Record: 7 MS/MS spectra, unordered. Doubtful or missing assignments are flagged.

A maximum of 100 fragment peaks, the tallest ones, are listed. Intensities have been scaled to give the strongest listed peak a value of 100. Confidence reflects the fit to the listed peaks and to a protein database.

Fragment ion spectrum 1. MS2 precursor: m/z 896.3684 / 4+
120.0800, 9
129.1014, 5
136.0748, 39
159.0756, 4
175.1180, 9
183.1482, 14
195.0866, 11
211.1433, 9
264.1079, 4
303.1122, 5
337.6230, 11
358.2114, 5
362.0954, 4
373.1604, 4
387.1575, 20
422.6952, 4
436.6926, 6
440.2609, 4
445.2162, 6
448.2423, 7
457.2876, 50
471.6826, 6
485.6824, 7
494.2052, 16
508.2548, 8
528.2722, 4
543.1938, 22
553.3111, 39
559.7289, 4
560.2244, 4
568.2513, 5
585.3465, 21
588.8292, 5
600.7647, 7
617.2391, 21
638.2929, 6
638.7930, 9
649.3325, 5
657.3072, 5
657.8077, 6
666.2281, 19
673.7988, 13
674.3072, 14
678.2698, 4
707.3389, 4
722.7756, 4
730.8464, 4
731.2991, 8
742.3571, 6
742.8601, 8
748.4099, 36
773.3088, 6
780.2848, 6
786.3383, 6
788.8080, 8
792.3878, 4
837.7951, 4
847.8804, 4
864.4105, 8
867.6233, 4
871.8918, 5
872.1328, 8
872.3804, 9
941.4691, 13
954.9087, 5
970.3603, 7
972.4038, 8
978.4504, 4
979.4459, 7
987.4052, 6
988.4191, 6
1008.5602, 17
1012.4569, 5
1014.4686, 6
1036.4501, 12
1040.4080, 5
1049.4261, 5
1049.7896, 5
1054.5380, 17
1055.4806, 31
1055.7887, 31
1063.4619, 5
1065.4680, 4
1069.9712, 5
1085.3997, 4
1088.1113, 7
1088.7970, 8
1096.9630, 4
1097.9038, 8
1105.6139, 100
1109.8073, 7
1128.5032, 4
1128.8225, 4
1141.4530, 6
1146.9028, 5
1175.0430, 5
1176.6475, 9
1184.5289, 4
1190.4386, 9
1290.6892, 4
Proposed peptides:
  HGS(ph)SRS(ph)VVDMDLDDTDDGDDNAPLFYQPGKR - tentative
  HGSS(ph)RS(ph)VVDMDLDDTDDGDDNAPLFYQPGKR - speculative
  HGS(ph)S(ph)RSVVDMDLDDTDDGDDNAPLFYQPGKR - speculative
Localization is not certain.
Protein's organism: Homo sapiens
Assigned peaks for the leading candidate: y1 +R (175.1180) | y4 +PGK (457.2876) | y5 +Q (585.3465) | y6 +Y (748.4099) | y7^2 +F (448.2423) | y8 +L (1008.5602) | y9 +P (1105.6139) | y9^2 (553.3111) | y10 +A (1176.6475) | y10^2 (588.8292) | y11 +N (1290.6892) | y18^2 (1012.4569) | y19^2 +D (1069.9712) | b2 +HG (195.0866) | b5^2 +S(ph)SR (303.1122) | b8 +S(ph)VV (970.3603) | b8^2 (485.6824) | b9 +D (1085.3997) | b9^2 (543.1938) | b11^2 +MD (666.2281) | b12^2 +L (722.7756) | b13^2 +D (780.2848) | b14^2 +D (837.7951) | b20^2 (1146.9028) | y4-NH3 (440.2609) | b3-H3PO4 (264.1079) | b6-H3PO4^2 (337.6230) | b7-H3PO4 (773.3088) | b7-H3PO4^2 (387.1575) | b8-H3PO4 (872.3804) | b8-H3PO4^2 (436.6926) | b9-H3PO4 (987.4052) | b9-H3PO4^2 (494.2052) | b10-H3PO4^2 (559.7289) | b11-H3PO4^2 (617.2391) | b13-H3PO4^2 (731.2991) | b14-H3PO4^2 (788.8080) | b20-H3PO4^2 (1097.9038) | b22-H3PO4^2 (1190.4386) | precursor-H3PO4^4 (871.8918) | int. PL-CO (183.1482) | int. PL (211.1433) | int. PLF (358.2114) | int. DMD (362.0954) | int. VVDM (445.2162) | int. PLFYQ (649.3325) | Imm-F (120.0800) | Imm-Y (136.0748) | b10-H3PO4^2 13C (560.2244) | precursor-H3PO4^4 13C (872.1328) | b9-H3PO4 13C (988.4191)

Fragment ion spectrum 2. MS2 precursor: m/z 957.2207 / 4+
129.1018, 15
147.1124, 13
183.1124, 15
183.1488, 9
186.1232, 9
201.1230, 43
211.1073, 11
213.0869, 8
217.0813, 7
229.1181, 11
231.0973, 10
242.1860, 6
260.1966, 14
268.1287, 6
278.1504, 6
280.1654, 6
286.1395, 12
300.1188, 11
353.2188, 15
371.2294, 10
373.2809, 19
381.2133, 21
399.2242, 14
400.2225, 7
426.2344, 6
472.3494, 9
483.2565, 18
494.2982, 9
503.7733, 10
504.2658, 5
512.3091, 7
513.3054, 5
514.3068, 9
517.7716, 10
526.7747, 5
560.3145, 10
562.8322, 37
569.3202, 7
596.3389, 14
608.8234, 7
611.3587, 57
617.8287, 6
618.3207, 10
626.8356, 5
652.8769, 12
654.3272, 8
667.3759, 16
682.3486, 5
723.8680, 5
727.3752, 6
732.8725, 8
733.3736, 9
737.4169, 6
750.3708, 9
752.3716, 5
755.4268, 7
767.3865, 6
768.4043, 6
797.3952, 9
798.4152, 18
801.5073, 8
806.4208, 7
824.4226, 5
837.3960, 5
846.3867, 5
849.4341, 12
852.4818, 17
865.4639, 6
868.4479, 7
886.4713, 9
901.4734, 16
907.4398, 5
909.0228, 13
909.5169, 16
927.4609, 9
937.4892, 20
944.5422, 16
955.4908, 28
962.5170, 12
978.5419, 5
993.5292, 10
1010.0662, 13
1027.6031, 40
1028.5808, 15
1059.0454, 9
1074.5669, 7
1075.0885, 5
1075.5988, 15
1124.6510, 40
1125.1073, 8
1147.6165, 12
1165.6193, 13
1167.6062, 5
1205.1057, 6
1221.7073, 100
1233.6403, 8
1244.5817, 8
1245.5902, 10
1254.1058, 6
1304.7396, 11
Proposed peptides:
  EVGLLKDMS(ph)PLSETEMALGKDVT(ph)PPPETEVVLIK - good
Calculated mass: 3824.8522 Da
Protein's organism: Homo sapiens
Assigned peaks: y1 +K (147.1124) | y2 +I (260.1966) | y3 +L (373.2809) | y4 +V (472.3494) | y7 +TEV (801.5073) | y9 +PE (1027.6031) | y9^2 (514.3068) | y10 +P (1124.6510) | y10^2 (562.8322) | y11 +P (1221.7073) | y11^2 (611.3587) | y16^2 (901.4734) | y18^2 +AL (993.5292) | y19^2 +M (1059.0454) | b2 +EV (229.1181) | b3 +G (286.1395) | b4 +L (399.2242) | b5 +L (512.3091) | b7 +KD (755.4268) | b8 +M (886.4713) | y1-H2O (129.1018) | y2-H2O (242.1860) | y12-H3PO4 (1304.7396) | y12-H3PO4^2 (652.8769) | y16-H3PO4^2 (852.4818) | y17-H3PO4^2 (909.0228) | y18-H3PO4^2 (944.5422) | y19-H3PO4^2 (1010.0662) | y21-H3PO4^2 (1125.1073) | b2-H2O (211.1073) | b3-H2O (268.1287) | b4-H2O (381.2133) | b5-H2O (494.2982) | b7-H2O (737.4169) | b9-H3PO4 (955.4908) | b10-H3PO4^2 (526.7747) | b11-H3PO4 (1165.6193) | b11-H2O (1245.5902) | b12-H3PO4^2 (626.8356) | b15-H2O^2 (846.3867) | b17-H3PO4^2 (907.4398) | b23-H3PO4^2 (1254.1058) | a2 (201.1230) | a4 (371.2294) | int. GK (186.1232) | int. ET-H2O (213.0869) | int. SE (217.0813) | int. ET (231.0973) | int. GKDV (400.2225) | y17-H3PO4^2 13C (909.5169)

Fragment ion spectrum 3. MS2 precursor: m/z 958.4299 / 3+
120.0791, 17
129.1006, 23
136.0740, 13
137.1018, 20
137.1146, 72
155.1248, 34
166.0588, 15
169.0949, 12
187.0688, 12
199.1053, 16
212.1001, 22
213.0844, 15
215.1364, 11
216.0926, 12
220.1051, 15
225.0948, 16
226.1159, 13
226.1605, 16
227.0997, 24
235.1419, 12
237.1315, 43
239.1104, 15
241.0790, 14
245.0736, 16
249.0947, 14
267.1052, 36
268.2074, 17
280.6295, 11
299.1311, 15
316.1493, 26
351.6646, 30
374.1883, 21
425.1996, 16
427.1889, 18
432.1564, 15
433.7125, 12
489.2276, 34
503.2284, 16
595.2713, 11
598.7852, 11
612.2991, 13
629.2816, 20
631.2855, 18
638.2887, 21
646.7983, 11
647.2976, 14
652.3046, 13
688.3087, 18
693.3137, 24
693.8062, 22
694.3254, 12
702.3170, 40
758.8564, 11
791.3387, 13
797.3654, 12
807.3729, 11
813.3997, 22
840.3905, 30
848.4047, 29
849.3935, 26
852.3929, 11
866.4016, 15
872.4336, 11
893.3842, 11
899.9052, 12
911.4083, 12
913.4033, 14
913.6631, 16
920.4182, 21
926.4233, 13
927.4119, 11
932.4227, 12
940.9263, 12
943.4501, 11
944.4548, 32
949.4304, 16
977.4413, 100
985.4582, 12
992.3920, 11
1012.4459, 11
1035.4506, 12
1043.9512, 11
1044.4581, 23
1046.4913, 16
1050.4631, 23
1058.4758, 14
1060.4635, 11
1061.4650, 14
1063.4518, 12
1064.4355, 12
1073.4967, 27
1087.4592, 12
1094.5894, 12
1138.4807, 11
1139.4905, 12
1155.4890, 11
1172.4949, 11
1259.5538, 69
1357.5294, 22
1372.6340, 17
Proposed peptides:
  HSTPHAAFQPNSQIGEEMSQNS(ph)FIK(+8) - fair
  HSTPHAAFQPNSQIGEEMS(ph)QNSFIK(+8) - speculative
Localization is not certain.
Protein's organism: Homo sapiens
Assigned peaks for the leading candidate: y1 +K(+8) (155.1248) | y2 +I (268.2074) | y7 (911.4083) | y11 (1357.5294) | b2 +HS (225.0948) | b4^2 +TP (212.1001) | b5^2 +H (280.6295) | b6 +A (631.2855) | b6^2 (316.1493) | b7 +A (702.3170) | b7^2 (351.6646) | b8 +F (849.3935) | b8^2 (425.1996) | b9 +Q (977.4413) | b9^2 (489.2276) | b12^2 +PNS (638.2887) | b14^2 +QI (758.8564) | y1-H2O (137.1146) | y7-H2O (893.3842) | y8-H3PO4 (944.4548) | y9-H3PO4 (1073.4967) | y11-H3PO4 (1259.5538) | y12-H3PO4 (1372.6340) | y13-NH3^2 (791.3387) | y16-H3PO4^2 (899.9052) | b12-H2O^2 (629.2816) | b13-H2O^2 (693.3137) | b13-NH3^2 (693.8062) | int. PNS (299.1311) | int. QPNS (427.1889) | int. PHAAFQ (652.3046) | Imm-F (120.0791)

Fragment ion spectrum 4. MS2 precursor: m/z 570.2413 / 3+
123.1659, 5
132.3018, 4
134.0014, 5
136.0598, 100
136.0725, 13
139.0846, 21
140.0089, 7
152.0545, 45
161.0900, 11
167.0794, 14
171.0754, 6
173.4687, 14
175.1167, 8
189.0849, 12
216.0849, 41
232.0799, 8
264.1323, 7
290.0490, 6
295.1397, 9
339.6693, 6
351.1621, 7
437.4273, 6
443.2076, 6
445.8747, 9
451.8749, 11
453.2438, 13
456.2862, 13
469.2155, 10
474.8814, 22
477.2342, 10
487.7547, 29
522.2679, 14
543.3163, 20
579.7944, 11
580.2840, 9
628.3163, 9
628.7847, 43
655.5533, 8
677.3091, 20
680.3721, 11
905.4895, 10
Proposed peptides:
  TSS(ph)PPSS(ph)PQHSPALR - fair
  TS(ph)SPPSS(ph)PQHSPALR - speculative
  T(ph)SSPPSS(ph)PQHSPALR - speculative
Localization is not certain.
Protein's organism: Homo sapiens
Assigned peaks for the leading candidate: y1 +R (175.1167) | y4 +PAL (456.2862) | y5 +S (543.3163) | y6 +H (680.3721) | y8 +PQ (905.4895) | y8^2 (453.2438) | y11^2 +PSS(ph) (628.7847) | y12^2 +P (677.3091) | y12^3 (451.8749) | b2 +TS (189.0849) | y9-H3PO4^2 (487.7547) | y11-H3PO4^2 (579.7944) | y12-H3PO4^2 (628.3163) | b2-H2O (171.0754) | a2 (161.0900)

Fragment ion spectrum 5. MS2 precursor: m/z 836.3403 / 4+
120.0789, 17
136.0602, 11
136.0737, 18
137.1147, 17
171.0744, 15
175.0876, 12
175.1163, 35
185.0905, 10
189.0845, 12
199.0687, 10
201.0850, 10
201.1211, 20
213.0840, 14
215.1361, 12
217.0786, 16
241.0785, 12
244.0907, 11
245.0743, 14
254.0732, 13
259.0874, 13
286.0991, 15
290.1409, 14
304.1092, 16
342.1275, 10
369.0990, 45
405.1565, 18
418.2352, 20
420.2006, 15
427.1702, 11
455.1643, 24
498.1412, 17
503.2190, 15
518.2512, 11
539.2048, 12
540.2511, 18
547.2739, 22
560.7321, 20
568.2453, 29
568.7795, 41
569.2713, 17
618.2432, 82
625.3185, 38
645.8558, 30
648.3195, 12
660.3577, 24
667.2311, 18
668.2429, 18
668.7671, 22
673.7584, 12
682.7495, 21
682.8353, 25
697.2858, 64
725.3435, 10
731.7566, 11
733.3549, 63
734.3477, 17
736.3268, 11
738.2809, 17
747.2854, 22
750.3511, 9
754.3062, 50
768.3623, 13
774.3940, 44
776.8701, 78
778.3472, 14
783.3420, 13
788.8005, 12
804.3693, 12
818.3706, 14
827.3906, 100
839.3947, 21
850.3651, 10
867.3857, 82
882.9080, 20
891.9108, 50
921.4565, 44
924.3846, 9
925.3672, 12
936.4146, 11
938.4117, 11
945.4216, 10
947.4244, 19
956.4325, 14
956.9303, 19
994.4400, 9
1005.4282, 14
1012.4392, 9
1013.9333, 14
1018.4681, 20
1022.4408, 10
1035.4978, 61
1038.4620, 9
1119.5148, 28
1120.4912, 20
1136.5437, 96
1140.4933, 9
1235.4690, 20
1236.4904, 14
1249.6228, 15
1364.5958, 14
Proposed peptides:
  MADHLEGLS(ph)S(ph)DDEETSTDITNFNLEKDR - firm
Calculated mass: 3341.3320 Da
Protein's organism: Homo sapiens
Assigned peaks: y1 +R (175.1163) | y2 +D (290.1409) | y3 +K (418.2352) | y4 +E (547.2739) | y5 +L (660.3577) | y6 +N (774.3940) | y7 +F (921.4565) | y8 +N (1035.4978) | y8^2 (518.2512) | y9 +T (1136.5437) | y9^2 (568.7795) | y10 +I (1249.6228) | y10^2 (625.3185) | y11^2 +D (682.8353) | y12^2 +T (733.3549) | y13^2 +S (776.8701) | y14^2 +T (827.3906) | y15^2 +E (891.9108) | y16^2 +E (956.4325) | y17^2 +D (1013.9333) | b4 (455.1643) | b5 +L (568.2453) | b6 +E (697.2858) | b7 +G (754.3062) | b8 +L (867.3857) | y8-NH3 (1018.4681) | y9-NH3 (1119.5148) | y13-NH3^2 (768.3623) | y15-H2O^2 (882.9080) | y16-H2O^2 (947.4244) | y17-NH3^2 (1005.4282) | b9-H3PO4 (936.4146) | b12-H3PO4^2 (667.2311) | b13-H3PO4^2 (731.7566) | a2 (175.0876) | a4 (427.1702) | a5 (540.2511) | a8 (839.3947) | int. TS-H2O (171.0744) | int. TS (189.0845) | int. TD-H2O (199.0687) | int. IT (215.1361) | int. TD (217.0786) | int. EE-H2O (241.0785) | int. DE (245.0743) | int. EE (259.0874) | int. STD-H2O (286.0991) | int. STD (304.1092) | int. TSTD (405.1565) | Imm-F (120.0789) | y9^2 13C (569.2713) | y16^2 13C (956.9303)

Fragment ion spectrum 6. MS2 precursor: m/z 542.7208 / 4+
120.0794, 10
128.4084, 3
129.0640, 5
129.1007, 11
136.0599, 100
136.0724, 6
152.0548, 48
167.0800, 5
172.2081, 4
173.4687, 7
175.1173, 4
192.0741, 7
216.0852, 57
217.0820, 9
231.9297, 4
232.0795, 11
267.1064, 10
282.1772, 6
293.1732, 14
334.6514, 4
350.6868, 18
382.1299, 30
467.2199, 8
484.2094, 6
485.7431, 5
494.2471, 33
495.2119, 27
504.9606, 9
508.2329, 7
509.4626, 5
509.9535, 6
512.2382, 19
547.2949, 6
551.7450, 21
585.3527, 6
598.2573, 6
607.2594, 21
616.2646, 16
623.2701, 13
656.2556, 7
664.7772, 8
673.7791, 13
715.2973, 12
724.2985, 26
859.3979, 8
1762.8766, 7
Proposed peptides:
  HEDLQTDESS(ph)MDDR(+10)HPR(+10) - good
  HEDLQTDES(ph)SMDDR(+10)HPR(+10) - speculative
Localization is not certain.
Calculated mass: 2166.8541 Da
Protein's organism: Homo sapiens
Assigned peaks for the leading candidate: y2 +PR(+10) (282.1772) | y4^2 +R(+10)H (293.1732) | y5^2 +D (350.6868) | b2 +HE (267.1064) | b3 +D (382.1299) | b4 +L (495.2119) | b5 +Q (623.2701) | y8-H3PO4^2 (508.2329) | y9-H3PO4^2 (551.7450) | y10-H3PO4^2 (616.2646) | y10-H2O^2 (656.2556) | y11-H3PO4^2 (673.7791) | a4 (467.2199)

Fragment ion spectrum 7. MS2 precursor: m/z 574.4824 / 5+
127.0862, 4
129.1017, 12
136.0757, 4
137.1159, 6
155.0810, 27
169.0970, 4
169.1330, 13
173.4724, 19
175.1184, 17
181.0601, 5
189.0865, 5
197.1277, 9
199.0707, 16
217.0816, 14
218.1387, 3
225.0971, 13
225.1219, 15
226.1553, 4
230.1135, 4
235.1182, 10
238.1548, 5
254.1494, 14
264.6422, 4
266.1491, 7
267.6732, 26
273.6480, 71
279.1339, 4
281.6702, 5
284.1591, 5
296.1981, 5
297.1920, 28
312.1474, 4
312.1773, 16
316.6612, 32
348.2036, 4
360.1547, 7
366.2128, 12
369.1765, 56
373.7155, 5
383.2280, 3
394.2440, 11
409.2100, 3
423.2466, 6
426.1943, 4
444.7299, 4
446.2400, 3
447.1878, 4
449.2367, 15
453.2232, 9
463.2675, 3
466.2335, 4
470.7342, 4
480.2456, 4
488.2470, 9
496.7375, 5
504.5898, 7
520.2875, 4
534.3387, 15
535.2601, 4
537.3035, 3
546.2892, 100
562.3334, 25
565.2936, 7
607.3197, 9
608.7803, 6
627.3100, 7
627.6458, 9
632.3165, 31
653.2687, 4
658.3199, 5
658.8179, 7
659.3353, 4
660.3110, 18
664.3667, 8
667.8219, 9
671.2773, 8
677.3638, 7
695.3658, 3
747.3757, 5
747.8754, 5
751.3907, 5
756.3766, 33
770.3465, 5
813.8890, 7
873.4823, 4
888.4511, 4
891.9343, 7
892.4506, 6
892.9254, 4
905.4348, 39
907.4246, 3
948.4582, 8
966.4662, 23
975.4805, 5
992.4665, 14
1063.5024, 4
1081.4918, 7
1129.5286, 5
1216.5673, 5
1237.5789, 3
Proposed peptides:
  ESIPAKS(ph)PVPGVDPVVSHSPFDPHHR - good
Calculated mass: 2867.3756 Da
Protein's organism: Homo sapiens
Assigned peaks: y1 +R (175.1184) | y2 +H (312.1773) | y3 +H (449.2367) | y3^2 (225.1219) | y4 +P (546.2892) | y4^2 (273.6480) | y7 +PFD (905.4348) | y7^2 (453.2232) | y8 +S (992.4665) | y8^2 (496.7375) | y9 +H (1129.5286) | y10 +S (1216.5673) | y10^2 (608.7803) | y11^2 +V (658.3199) | y13^2 +PV (756.3766) | y13^3 (504.5898) | y14^2 +D (813.8890) | y16^2 +GV (891.9343) | y17^3 +P (627.3100) | b2 +ES (217.0816) | y13-H2O^2 (747.3757) | b2-H2O (199.0707) | b4-H2O (409.2100) | b5-H2O (480.2456) | b7-H3PO4 (695.3658) | a2 (189.0865) | int. PG-CO (127.0862) | int. PG (155.0810) | int. PA (169.0970) | int. PV-CO (169.1330) | int. PV (197.1277) | int. SH (225.0971) | int. PH (235.1182) | int. VPG (254.1494) | int. PVV (296.1981) | int. PAK (297.1920) | int. PFD (360.1547) | int. PGVD (369.1765) | int. PVVS (383.2280) | int. SPFD (447.1878) | int. PGVDP (466.2335) | int. PVVSH (520.2875) | int. PVPGVD (565.2936) | int. PVVSHS (607.3197) | int. PAKS(ph)PV (660.3110) | y17^3 13C (627.6458) | y11^2 13C (658.8179) | y13-H2O^2 13C (747.8754) | y16^2 13C (892.4506)

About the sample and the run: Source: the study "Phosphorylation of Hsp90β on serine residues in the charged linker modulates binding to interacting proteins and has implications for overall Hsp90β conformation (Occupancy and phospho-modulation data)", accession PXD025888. This sample is of Homo sapiens origin. Acquired on Orbitrap Fusion.